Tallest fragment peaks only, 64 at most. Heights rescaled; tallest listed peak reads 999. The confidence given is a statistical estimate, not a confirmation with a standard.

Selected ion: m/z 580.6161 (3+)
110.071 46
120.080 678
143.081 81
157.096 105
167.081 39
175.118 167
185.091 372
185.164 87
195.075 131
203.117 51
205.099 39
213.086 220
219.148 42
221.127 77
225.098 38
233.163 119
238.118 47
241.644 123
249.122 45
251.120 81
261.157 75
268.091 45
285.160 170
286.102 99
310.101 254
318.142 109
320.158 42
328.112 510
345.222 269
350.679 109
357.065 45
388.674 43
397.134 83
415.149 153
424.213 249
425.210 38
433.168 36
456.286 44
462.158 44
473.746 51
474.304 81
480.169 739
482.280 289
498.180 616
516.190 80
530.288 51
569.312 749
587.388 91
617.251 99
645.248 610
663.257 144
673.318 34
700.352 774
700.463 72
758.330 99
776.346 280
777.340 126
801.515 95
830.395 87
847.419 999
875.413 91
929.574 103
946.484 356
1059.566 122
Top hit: (+42.01)-TSDSTFLVFMSHGIR
Match confidence: 0.99
Next best: none
Chemical formula: C77H118N20O24S
Theoretical neutral mass: 1738.8349 Da
Explained intensity: 59%
Source protein: Caspase-1 (CASP1, P29466)
Position in protein: 226-240
Residues the ladder does not order: T1-F6, G13-I14
Fragment annotation: 110.07 (imm H) | 120.08 (imm F) | 175.12 (y1) | 213.09 (b2-H2O) | 221.13 (int(TF-CO)) | 225.10 (int(SH)) | 233.16 (int(FL-CO)) | 241.64 (y4 2+) | 249.12 (int(TF)) | 261.16 (int(FL)) | 285.16 (y5 2+) | 328.11 (b3-H2O) | 345.22 (y3) | 350.68 (y6 2+) | 424.21 (y7 2+) | 473.75 (y8 2+) | 482.28 (y4) | 516.19 (b5-H2O) | 530.29 (y9 2+) | 569.31 (y5) | 663.26 (b6-H2O) | 700.35 (y6) | 776.35 (b7-H2O) | 830.40 (y7-NH3) | 847.42 (y7) | 875.41 (b8-H2O) | 946.48 (y8) | 1059.57 (y9)

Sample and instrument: The analysed material came from Homo sapiens. Digestion enzyme: trypsin. The data were collected using HCD fragmentation.